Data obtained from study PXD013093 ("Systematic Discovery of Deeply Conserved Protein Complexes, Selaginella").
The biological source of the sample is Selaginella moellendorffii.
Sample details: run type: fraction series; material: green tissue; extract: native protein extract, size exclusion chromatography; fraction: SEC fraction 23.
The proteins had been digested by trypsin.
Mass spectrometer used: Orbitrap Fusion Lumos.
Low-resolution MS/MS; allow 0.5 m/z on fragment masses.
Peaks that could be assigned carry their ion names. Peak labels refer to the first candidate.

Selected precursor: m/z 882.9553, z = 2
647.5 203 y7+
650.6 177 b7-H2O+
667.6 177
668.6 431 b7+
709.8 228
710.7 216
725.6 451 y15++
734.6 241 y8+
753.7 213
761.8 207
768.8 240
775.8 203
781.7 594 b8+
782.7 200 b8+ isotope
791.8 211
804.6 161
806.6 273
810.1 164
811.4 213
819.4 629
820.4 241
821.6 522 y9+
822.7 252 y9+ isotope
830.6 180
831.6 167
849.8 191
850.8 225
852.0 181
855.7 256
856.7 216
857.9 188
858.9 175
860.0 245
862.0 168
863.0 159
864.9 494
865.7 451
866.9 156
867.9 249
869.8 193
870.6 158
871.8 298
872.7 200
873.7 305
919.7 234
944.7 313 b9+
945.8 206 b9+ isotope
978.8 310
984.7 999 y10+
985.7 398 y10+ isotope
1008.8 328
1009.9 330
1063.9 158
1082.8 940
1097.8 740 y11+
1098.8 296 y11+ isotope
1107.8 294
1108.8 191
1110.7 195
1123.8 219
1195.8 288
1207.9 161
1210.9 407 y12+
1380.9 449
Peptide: LSDPAALLYSSGTTGPSK
P(correct): 0.90
Other candidates: -
Elemental formula: C77H125N19O28
Mass error: +1.1 ppm
Explained intensity: 34%
Bonds covered: 7 of 17
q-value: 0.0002